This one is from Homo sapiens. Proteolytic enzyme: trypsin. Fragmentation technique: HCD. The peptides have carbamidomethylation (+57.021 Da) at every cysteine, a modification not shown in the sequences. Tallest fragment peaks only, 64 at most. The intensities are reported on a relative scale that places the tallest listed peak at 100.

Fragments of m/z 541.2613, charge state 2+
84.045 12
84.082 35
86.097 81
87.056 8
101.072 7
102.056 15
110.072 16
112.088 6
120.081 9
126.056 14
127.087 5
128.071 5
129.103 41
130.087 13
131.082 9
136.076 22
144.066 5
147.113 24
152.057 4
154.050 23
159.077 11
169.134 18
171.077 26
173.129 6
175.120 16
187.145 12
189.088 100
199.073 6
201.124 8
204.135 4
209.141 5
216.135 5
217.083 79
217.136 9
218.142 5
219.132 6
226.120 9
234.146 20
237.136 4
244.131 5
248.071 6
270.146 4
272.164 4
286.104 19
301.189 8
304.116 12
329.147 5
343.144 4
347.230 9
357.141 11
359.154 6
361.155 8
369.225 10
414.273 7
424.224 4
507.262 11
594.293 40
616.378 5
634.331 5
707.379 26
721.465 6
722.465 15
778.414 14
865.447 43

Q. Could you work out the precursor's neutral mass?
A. 1080.508 Da, which is the difference m/z − 1.00728 multiplied by 2.

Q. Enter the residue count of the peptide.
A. The peptide has 10 residues.

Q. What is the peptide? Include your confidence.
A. SESALSCLSK - very high

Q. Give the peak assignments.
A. 147.113 (y1 +K), 234.146 (y2 +S), 347.230 (y3 +L), 507.262 (y4 +C), 594.293 (y5 +S), 707.379 (y6 +L), 778.414 (y7 +A), 865.447 (y8 +S), 217.083 (b2 +SE), 304.116 (b3 +S), 129.103 (y1-H2O), 130.087 (y1-NH3), 216.135 (y2-H2O), 424.224 (y8-H2O^2), 199.073 (b2-H2O), 286.104 (b3-H2O), 357.141 (b4-H2O), 189.088 (a2), 131.082 (internal SA-CO), 159.077 (internal SA), 173.129 (internal LS-CO), 201.124 (internal LS), 248.071 (internal SC), 343.144 (internal LSC-H2O), 361.155 (internal LSC), 84.045 (imm. E-H2O), 84.082 (imm. K-NH3), 86.097 (imm. L/I), 102.056 (imm. E)

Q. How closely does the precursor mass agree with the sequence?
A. The theoretical value, m/z 541.2633, yields a relative error of -3.8 ppm.

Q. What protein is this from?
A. ATP-dependent RNA helicase DDX24 (DDX24, Q9GZR7), residues 826 to 835.

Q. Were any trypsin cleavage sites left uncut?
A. None present.